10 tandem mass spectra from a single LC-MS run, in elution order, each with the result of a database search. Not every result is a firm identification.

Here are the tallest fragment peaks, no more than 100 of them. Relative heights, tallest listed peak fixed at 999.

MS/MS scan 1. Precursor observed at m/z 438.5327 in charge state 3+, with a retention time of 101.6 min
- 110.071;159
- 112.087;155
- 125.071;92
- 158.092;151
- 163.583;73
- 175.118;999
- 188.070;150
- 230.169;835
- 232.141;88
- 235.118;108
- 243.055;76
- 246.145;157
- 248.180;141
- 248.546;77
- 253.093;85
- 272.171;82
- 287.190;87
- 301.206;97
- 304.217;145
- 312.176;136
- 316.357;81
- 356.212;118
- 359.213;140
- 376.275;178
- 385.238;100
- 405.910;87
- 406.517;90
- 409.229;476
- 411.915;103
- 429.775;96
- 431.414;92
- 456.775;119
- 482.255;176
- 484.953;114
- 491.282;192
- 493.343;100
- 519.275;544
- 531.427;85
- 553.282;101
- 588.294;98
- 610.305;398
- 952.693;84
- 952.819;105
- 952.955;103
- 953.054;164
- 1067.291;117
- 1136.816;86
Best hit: [TMT6plex]-GS[Phospho]YSGGSPHR (confidence 0.95)
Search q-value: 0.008; Species: Chlamydomonas reinhardtii
Interpreted peaks:
- immonium H, 110.071
- immonium R-NH3, 112.087
- y1-NH3, 158.092
- y1, 175.118
- cleaved tag, 230.169
- b1, 287.190
- y2, 312.176
- b2-H3PO4, 356.212
- y3, 409.229
- b3-H3PO4, 519.275
- y5, 553.282
- y6, 610.305

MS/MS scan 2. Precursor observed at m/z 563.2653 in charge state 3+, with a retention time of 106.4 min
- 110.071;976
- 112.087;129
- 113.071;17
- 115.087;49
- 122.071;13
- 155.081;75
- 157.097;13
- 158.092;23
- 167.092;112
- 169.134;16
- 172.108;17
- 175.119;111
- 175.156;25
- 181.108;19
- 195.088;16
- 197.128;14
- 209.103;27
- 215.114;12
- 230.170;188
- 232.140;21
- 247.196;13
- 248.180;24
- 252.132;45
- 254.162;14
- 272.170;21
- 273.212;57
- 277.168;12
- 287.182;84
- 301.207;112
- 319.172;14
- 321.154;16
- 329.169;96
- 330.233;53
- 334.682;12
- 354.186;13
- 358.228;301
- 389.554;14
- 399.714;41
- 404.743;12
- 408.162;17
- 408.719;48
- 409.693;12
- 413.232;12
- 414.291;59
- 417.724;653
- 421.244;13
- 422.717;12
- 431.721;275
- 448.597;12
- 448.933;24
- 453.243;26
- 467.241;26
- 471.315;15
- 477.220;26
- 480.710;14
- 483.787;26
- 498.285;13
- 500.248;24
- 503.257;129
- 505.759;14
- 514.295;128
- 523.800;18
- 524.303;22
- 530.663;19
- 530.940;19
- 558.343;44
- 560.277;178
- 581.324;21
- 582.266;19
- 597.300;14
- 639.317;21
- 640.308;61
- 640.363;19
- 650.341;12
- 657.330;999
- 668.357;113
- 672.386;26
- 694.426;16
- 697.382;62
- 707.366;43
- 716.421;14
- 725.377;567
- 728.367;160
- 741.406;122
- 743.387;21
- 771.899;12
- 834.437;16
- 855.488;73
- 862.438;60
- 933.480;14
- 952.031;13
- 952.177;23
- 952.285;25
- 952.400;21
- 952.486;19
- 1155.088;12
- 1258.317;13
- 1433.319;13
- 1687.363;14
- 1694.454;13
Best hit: [TMT6plex]-QPS[Phospho]GSGHAPGPSSGR (confidence 0.60); else [TMT6plex]-QPSGS[Phospho]GHAPGPSSGR (confidence 0.35)
These differ only in where the modification sits.
Species: Chlamydomonas reinhardtii
Interpreted peaks for the leading candidate:
- immonium H, 110.071
- immonium R-NH3, 112.087
- internal PG, 155.081
- y1-NH3, 158.092
- internal GH-CO, 167.092
- y1, 175.119
- internal HA-CO, 181.108
- internal GH, 195.088
- internal HA, 209.103
- y2-NH3, 215.114
- cleaved tag, 230.170
- y2, 232.140
- y5++, 252.132
- y3, 319.172
- y7++, 329.169
- a1, 330.233
- b1, 358.228
- b7-H3PO4++, 431.721
- b8-H3PO4++, 467.241
- b7++, 480.710
- y5, 503.257
- b3-H3PO4, 524.303
- y6, 560.277
- b4-H3PO4, 581.324
- y7-H2O, 639.317
- y7-NH3, 640.308
- y7, 657.330
- b5-H3PO4, 668.357
- b6-H3PO4, 725.377
- y8, 728.367
- b7-H3PO4, 862.438
- b8-H3PO4, 933.480

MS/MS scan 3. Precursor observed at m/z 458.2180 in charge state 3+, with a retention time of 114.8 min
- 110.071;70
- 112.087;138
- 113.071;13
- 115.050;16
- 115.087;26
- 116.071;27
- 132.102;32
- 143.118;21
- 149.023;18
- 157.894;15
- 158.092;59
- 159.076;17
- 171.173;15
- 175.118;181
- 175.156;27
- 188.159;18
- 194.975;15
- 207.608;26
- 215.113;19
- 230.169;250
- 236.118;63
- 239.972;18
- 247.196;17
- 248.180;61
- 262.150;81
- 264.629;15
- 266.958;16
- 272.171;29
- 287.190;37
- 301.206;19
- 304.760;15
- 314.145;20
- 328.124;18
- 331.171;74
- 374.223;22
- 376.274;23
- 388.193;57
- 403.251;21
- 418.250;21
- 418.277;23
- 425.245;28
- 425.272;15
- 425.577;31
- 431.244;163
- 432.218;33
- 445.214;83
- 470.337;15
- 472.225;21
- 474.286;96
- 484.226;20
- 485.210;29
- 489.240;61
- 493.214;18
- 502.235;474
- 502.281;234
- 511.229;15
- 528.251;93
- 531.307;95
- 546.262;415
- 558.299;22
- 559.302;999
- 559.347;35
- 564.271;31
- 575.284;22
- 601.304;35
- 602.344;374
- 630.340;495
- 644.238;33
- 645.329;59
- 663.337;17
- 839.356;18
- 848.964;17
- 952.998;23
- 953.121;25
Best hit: [TMT6plex]-GSGAGAVGGTS[Phospho]SR (confidence 0.75); else [TMT6plex]-GSGAGAVGGT[Phospho]SSR (confidence 0.15); else [TMT6plex]-GSGAGAVGGTSS[Phospho]R (confidence 0.10)
These differ only in where the modification sits.
Species: Chlamydomonas reinhardtii
Interpreted peaks for the leading candidate:
- immonium R-NH3, 112.087
- internal GG, 115.050
- y1-NH3, 158.092
- internal GT, 159.076
- y1, 175.118
- cleaved tag, 230.169
- y2, 262.150
- b1, 287.190
- y3-H3PO4, 331.171
- b2, 374.223
- a3, 403.251
- b3, 431.244
- y4-H3PO4, 432.218
- a4, 474.286
- y5-H3PO4, 489.240
- b4, 502.281
- a5, 531.307
- y6-H3PO4, 546.262
- b5, 559.302
- a6, 602.344
- b6, 630.340
- y6, 644.238
- y7-H3PO4, 645.329

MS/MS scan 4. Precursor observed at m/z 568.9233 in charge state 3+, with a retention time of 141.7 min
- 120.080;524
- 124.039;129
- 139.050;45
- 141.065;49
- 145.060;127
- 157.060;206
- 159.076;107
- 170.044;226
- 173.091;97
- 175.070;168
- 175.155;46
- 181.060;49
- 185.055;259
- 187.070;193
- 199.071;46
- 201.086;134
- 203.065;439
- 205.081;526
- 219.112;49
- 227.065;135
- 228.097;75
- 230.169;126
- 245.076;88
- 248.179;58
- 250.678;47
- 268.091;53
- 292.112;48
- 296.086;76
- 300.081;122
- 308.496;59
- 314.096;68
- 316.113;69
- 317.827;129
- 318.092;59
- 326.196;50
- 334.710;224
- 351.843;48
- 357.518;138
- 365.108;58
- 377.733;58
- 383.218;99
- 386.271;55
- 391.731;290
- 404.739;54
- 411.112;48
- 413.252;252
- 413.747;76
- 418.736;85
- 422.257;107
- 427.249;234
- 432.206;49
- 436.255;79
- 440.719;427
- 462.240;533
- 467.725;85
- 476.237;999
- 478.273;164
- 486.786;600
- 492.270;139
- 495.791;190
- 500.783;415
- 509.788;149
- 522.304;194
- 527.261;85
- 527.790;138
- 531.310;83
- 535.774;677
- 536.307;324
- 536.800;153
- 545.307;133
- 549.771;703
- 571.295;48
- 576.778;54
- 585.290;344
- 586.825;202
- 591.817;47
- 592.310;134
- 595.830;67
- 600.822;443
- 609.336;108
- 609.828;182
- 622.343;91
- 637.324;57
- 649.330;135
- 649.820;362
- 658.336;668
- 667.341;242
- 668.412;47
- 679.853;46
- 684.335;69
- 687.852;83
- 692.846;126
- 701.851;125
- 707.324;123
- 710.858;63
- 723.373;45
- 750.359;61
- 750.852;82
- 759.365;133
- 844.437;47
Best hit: [TMT6plex]-RRGS[Phospho]NAFAEDSDA (confidence 0.99)
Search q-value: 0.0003; Species: Chlamydomonas reinhardtii
Interpreted peaks:
- immonium F, 120.080
- internal AE-CO, 173.091
- internal DS-CO, 175.070
- internal DS-H2O, 185.055
- y2-H2O, 187.070
- internal AE, 201.086
- internal DS, 203.065
- y2, 205.081
- internal AF, 219.112
- internal ED-H2O, 227.065
- cleaved tag, 230.169
- internal ED, 245.076
- y3, 292.112
- internal DSD-H2O, 300.081
- internal AED, 316.113
- internal DSD, 318.092
- b4-H3PO4++, 334.710
- b1, 386.271
- b5-H3PO4++, 391.731
- b6-H3PO4++, 427.249
- b5-NH3++, 432.206
- b5++, 440.719
- b6-NH3++, 467.725
- b6++, 476.237
- b7-H3PO4++, 500.783
- b8-H3PO4++, 536.307
- b7++, 549.771
- b8-NH3++, 576.778
- b8++, 585.290
- b9-H3PO4++, 600.822
- b10-H3PO4++, 658.336
- b4-H3PO4, 668.412
- b11-H3PO4++, 701.851
- b10++, 707.324
- b12-H3PO4++, 759.365

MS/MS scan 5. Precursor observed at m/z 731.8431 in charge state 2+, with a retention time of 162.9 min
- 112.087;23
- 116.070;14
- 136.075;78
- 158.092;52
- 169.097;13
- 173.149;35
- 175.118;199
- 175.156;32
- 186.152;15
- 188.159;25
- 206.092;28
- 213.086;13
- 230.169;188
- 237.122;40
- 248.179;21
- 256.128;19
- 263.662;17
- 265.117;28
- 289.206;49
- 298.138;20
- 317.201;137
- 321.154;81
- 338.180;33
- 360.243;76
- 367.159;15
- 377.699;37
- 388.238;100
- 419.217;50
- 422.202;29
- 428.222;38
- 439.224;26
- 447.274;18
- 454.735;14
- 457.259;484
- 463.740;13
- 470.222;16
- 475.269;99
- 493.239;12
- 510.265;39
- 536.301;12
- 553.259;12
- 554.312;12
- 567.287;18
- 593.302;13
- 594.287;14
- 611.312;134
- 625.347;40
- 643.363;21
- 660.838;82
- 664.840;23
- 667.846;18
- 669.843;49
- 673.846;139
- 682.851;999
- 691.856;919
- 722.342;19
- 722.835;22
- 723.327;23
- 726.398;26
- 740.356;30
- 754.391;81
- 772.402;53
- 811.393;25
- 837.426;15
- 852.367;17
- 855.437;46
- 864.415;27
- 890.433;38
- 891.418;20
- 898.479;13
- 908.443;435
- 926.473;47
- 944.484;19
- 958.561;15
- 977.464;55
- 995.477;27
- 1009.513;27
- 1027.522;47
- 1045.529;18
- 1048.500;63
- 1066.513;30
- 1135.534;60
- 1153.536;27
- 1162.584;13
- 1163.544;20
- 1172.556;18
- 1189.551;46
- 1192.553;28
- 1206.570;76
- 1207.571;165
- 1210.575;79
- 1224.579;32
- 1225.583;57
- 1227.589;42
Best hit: [TMT6plex]-SAS[Phospho]PAETATYR (confidence 0.99)
Species: Chlamydomonas reinhardtii
Interpreted peaks:
- immonium R-NH3, 112.087
- immonium Y, 136.075
- y1-NH3, 158.092
- internal PA, 169.097
- y1, 175.118
- cleaved tag, 230.169
- internal TY-CO, 237.122
- internal TY, 265.117
- a1, 289.206
- internal PAE, 298.138
- b1, 317.201
- y2-NH3, 321.154
- y2, 338.180
- a2, 360.243
- b2, 388.238
- y3-NH3, 422.202
- y3, 439.224
- b3-H3PO4, 457.259
- internal PAETA, 470.222
- y4-NH3, 493.239
- y4, 510.265
- b4-H3PO4, 554.312
- y5-H2O, 593.302
- y5-NH3, 594.287
- y5, 611.312
- b5-H3PO4, 625.347
- precursor-H3PO4++, 682.851
- y6-H2O, 722.342
- precursor-H2O++, 722.835
- b5, 723.327
- y6, 740.356
- b6-H3PO4, 754.391
- y7, 811.393
- b6, 852.367
- b7-H3PO4, 855.437
- y8-H2O, 890.433
- y8-NH3, 891.418
- y8, 908.443
- b8-H3PO4, 926.473
- y9-H3PO4, 977.464
- b9-H3PO4, 1027.522
- y10-H3PO4, 1048.500

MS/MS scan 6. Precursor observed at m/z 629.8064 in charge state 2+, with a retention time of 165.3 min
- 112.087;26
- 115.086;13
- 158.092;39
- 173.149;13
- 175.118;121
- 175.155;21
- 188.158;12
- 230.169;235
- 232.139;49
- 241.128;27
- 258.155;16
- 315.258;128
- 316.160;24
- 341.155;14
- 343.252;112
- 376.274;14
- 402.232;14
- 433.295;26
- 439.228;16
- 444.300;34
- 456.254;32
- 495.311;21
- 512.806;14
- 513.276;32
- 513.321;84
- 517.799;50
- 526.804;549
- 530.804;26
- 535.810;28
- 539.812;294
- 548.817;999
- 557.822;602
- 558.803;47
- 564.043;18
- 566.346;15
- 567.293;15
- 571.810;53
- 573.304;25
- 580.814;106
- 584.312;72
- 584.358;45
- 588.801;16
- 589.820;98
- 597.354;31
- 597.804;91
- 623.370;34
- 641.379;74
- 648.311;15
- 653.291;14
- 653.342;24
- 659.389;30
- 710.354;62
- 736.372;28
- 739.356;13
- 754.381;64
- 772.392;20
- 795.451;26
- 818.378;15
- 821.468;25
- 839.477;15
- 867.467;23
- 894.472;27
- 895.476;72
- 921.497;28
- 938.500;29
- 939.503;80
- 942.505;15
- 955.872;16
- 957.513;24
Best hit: [TMT6plex]-ITS[Phospho]AGPTM[Oxidation]R (confidence 0.98)
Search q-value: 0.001; Species: Chlamydomonas reinhardtii
Interpreted peaks:
- immonium R-NH3, 112.087
- y1-NH3, 158.092
- y1, 175.118
- cleaved tag, 230.169
- y2-CH4SO, 258.155
- a1, 315.258
- b1, 343.252
- b2, 444.300
- y4-CH4SO, 456.254
- y5-CH4SO, 513.276
- b3-H3PO4, 513.321
- precursor-H3PO4++, 580.814
- y6-CH4SO, 584.312
- b4-H3PO4, 584.358
- precursor-CH4SO++, 597.804
- b5-H3PO4, 641.379
- y6, 648.311
- b5, 739.356
- y8-H3PO4, 818.378
- b7-H3PO4, 839.477

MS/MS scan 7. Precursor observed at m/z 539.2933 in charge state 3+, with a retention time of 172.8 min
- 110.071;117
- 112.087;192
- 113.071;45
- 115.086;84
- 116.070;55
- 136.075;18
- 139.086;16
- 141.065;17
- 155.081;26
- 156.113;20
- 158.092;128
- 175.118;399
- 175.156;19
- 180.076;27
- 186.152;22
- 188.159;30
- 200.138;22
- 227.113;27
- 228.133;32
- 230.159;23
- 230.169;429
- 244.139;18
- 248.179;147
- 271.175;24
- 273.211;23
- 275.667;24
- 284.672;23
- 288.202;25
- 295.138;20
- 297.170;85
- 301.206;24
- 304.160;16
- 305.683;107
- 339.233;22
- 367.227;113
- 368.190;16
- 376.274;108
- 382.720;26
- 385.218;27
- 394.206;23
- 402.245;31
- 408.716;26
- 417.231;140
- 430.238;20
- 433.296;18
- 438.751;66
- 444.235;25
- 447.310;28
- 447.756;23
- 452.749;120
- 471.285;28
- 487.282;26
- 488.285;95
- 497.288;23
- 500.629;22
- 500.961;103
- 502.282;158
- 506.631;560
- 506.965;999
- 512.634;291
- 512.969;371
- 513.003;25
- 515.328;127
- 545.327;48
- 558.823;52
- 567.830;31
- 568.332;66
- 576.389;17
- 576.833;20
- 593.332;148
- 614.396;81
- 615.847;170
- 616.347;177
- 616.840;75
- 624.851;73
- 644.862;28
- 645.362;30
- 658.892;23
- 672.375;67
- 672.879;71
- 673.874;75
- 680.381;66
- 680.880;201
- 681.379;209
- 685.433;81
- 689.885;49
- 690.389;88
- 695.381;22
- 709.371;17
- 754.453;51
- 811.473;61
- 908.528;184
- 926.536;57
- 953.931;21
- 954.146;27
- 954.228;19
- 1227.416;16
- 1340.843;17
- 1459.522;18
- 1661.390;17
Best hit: [TMT6plex]-HSRPGS[Phospho]AVINLR (confidence 0.99)
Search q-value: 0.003; Species: Chlamydomonas reinhardtii
Interpreted peaks:
- immonium H, 110.071
- immonium R-NH3, 112.087
- y1-NH3, 158.092
- y1, 175.118
- cleaved tag, 230.169
- y2-NH3, 271.175
- y2, 288.202
- b3-NH3++, 297.170
- b3++, 305.683
- a1, 339.233
- b1, 367.227
- b5++, 382.720
- y3-NH3, 385.218
- y3, 402.245
- b6-H3PO4++, 417.231
- b7-H3PO4++, 452.749
- b8-H3PO4++, 502.282
- precursor-H3PO4+++, 506.631
- precursor-H3PO4+++ 13C, 506.965
- y4, 515.328
- b9-H3PO4++, 558.823
- b3-NH3, 593.332
- y5, 614.396
- b10-H3PO4++, 615.847
- b10-H3PO4++ 13C, 616.347
- y6, 685.433
- b4-NH3, 690.389
- y7-H3PO4, 754.453
- y8-H3PO4, 811.473
- y9-H3PO4, 908.528

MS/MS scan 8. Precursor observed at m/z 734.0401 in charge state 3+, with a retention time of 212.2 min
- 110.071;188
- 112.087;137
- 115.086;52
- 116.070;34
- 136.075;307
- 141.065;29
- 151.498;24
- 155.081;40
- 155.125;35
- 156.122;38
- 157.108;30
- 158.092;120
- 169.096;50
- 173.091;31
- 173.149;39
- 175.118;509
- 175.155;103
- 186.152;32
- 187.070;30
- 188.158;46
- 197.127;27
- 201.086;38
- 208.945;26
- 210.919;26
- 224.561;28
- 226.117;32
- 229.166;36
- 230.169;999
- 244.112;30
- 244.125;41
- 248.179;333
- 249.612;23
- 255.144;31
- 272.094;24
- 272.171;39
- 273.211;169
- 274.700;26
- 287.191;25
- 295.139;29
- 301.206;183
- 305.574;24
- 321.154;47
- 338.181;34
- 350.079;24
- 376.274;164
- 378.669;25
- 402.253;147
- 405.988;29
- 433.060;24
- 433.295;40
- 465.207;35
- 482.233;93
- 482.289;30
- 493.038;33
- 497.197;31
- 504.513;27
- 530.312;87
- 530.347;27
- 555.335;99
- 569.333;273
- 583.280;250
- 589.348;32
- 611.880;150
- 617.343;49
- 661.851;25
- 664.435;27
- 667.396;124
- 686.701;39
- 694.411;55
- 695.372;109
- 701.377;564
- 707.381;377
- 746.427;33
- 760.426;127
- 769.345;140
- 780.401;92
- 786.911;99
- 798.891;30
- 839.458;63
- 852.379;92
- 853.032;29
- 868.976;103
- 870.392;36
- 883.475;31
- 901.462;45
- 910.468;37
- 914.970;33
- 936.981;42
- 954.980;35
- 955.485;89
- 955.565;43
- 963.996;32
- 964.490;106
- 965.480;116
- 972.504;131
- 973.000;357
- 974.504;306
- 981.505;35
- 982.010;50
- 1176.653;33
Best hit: [TMT6plex]-ATQSYK[TMT6plex]LT[Phospho]GETGSYR (confidence 0.99)
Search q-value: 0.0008; Species: Chlamydomonas reinhardtii
Interpreted peaks:
- immonium R-NH3, 112.087
- immonium Y, 136.075
- y1-H2O, 157.108
- y1-NH3, 158.092
- y1, 175.118
- internal GE, 187.070
- cleaved tag, 230.169
- a1, 273.211
- b1, 301.206
- y2-NH3, 321.154
- y2, 338.181
- b2, 402.253
- y4-NH3, 465.207
- y4, 482.233
- b3, 530.312
- b6++, 569.333
- y5, 583.280
- a4, 589.348
- b4, 617.343
- b8-H3PO4++, 667.396
- precursor-H3PO4+++, 701.377
- b8-H2O++, 707.381
- b10-H3PO4++, 760.426
- y7, 769.345
- b5, 780.401
- y12-H3PO4++, 786.911
- b12-H3PO4++, 839.458
- y8-H3PO4, 852.379
- y14-H3PO4++, 901.462

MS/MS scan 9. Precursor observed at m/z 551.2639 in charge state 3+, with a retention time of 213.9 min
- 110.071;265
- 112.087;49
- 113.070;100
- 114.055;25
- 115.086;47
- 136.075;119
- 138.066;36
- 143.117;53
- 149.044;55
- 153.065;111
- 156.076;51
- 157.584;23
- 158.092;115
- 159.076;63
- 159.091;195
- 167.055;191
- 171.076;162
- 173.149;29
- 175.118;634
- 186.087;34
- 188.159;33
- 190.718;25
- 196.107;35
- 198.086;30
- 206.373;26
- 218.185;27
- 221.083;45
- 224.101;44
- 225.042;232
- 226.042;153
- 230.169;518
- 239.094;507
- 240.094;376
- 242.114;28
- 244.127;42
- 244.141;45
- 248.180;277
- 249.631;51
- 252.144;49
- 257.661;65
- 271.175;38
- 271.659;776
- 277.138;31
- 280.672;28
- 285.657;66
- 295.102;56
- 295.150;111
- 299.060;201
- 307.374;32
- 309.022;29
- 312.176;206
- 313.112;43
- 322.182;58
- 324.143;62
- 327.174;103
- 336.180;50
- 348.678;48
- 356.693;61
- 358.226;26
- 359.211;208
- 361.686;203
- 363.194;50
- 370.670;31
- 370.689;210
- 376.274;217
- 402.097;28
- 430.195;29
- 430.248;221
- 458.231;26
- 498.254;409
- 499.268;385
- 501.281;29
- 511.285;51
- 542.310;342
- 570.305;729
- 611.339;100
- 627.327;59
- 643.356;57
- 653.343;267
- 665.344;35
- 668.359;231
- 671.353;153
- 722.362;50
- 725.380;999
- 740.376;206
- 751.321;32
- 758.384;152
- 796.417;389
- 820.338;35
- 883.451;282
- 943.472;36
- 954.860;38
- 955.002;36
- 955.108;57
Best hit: [TMT6plex]-EAS[Phospho]ATSAGGLWHR (confidence 0.98)
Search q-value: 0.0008; Species: Chlamydomonas reinhardtii
Interpreted peaks:
- immonium H, 110.071
- immonium R-NH3, 112.087
- y1-NH3, 158.092
- internal SA, 159.076
- immonium W, 159.091
- y1, 175.118
- internal AGG, 186.087
- cleaved tag, 230.169
- y3++, 249.631
- y2-NH3, 295.150
- y2, 312.176
- internal WH, 324.143
- b1, 359.211
- y6++, 363.194
- b2, 430.248
- y3, 498.254
- b3-H3PO4, 499.268
- b4-H3PO4, 570.305
- y4, 611.339
- y5, 668.359
- b5-H3PO4, 671.353
- y6, 725.380
- b5-H2O, 751.321
- b6-H3PO4, 758.384
- y7, 796.417
- y8, 883.451
- b9-H3PO4, 943.472

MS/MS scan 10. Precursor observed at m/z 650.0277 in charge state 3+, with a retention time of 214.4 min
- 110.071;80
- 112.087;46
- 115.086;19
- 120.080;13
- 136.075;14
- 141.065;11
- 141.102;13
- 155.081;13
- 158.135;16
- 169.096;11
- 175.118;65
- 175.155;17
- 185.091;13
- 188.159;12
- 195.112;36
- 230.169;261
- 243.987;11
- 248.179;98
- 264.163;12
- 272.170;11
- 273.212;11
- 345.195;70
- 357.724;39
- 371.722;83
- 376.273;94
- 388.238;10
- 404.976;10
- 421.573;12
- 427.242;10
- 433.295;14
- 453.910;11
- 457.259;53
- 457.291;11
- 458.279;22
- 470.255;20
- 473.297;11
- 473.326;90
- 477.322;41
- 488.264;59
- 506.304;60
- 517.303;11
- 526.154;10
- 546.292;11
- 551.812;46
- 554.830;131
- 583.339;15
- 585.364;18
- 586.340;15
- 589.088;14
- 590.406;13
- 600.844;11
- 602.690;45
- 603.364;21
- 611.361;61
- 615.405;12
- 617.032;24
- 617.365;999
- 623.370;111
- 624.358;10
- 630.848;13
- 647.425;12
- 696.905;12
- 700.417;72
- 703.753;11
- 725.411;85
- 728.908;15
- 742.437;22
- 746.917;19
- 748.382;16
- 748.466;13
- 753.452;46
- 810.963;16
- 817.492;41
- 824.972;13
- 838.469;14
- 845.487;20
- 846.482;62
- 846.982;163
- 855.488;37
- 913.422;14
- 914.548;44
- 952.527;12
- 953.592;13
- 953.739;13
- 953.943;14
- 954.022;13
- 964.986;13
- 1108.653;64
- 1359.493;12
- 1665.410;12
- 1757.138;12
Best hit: [TMT6plex]-DLQRPPPS[Phospho]TGLTK[TMT6plex] (confidence 0.98)
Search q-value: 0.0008
Interpreted peaks:
- immonium R-NH3, 112.087
- internal PP, 195.112
- cleaved tag, 230.169
- b1, 345.195
- b4++, 371.722
- y1, 376.273
- b2, 458.279
- y2, 477.322
- y8-H3PO4++, 506.304
- b7++, 517.303
- y8-H2O++, 546.292
- b8-H3PO4++, 551.812
- y9-H3PO4++, 554.830
- b3, 586.340
- y3, 590.406
- precursor-H3PO4+++, 617.365
- b10-H3PO4++, 630.848
- y4, 647.425
- y11-H3PO4++, 696.905
- b4-NH3, 725.411
- b4, 742.437
- y5, 748.466
- y12-H3PO4++, 753.452
- y6-H3PO4, 817.492
- y7-H3PO4, 914.548
- y9-H3PO4, 1108.653

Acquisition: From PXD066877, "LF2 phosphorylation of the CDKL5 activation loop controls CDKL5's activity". The sample was prepared from Chlamydomonas reinhardtii. Enzyme used for proteolysis: trypsin. Fragmentation mode: HCD.